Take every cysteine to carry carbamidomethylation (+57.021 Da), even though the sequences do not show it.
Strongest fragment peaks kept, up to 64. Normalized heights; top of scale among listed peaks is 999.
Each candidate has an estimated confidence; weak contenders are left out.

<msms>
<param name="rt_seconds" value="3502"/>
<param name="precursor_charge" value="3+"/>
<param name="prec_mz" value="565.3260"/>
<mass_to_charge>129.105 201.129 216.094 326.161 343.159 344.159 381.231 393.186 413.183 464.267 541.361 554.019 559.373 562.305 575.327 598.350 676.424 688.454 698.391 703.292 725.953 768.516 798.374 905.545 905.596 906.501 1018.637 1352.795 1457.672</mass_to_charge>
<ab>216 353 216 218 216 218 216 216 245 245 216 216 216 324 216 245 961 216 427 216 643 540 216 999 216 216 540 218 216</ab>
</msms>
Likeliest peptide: NEVSFVIHNLPIIAK
Confidence: 90%
Modified residues: none | Formula: C79H128N20O21 | Error: -0.1 ppm | Backbone bonds with an ion: 5 of 14 | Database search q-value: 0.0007 | Protein match: Selenide, water dikinase 2 (Sephs2, P97364) | Precursor neutral mass: 1692.956 Da | Residues the ladder does not order: N1-E2, S4-V6, H8-L10, P11-K15
Assigned peaks:
541.361 → y5
905.545 → y8
1018.637 → y9
725.953 → y13++
343.159 → b3
216.094 → a2

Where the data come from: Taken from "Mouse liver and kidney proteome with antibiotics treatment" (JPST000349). The sample is from Mus musculus. Protease: trypsin. The mass spectrometer was TripleTOF 5600.